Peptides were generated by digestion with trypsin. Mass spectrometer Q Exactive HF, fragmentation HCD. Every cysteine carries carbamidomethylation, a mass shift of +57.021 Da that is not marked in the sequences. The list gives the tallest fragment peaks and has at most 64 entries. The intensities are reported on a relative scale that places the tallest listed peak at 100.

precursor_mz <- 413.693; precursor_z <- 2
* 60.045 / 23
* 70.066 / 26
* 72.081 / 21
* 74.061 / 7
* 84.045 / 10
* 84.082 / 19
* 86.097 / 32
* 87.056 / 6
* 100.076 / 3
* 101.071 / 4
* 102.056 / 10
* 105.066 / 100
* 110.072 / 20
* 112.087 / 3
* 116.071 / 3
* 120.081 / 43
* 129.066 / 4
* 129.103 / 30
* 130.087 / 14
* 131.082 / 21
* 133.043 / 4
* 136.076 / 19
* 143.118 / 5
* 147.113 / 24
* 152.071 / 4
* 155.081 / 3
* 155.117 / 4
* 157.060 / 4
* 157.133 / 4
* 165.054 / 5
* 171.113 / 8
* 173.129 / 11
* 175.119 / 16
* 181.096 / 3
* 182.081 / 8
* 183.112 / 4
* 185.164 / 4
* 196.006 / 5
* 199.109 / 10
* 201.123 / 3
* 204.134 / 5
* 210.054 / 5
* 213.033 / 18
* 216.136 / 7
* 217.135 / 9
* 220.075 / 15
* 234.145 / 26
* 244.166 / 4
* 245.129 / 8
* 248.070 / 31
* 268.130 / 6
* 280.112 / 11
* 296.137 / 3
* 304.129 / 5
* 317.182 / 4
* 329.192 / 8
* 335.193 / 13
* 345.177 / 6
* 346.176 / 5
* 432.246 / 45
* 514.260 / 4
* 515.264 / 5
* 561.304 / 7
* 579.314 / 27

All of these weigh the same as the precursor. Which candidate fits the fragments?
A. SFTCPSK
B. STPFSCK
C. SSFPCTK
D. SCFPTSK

Option D, SCFPTSK. Matched fragment ions of the b and y series: 2 for A, 1 for B, 1 for C and 6 for D.

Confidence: very high
What each peak is: {"y1+ +K": 147.113, "y2+ +S": 234.145, "y3+ +T": 335.193, "y4+ +P": 432.246, "y5+ +F": 579.314, "b2+ +SC": 248.070, "y1-H2O+": 129.103, "y1-NH3+": 130.087, "y2-H2O+": 216.136, "y3-H2O+": 317.182, "y5-H2O+": 561.304, "a1+": 60.045, "a2+": 220.075, "internal FPT": 346.176, "imm(P)": 70.066, "imm(T)": 74.061, "imm(K-NH3)": 84.082, "imm(F)": 120.081, "imm(C(cam))": 133.043}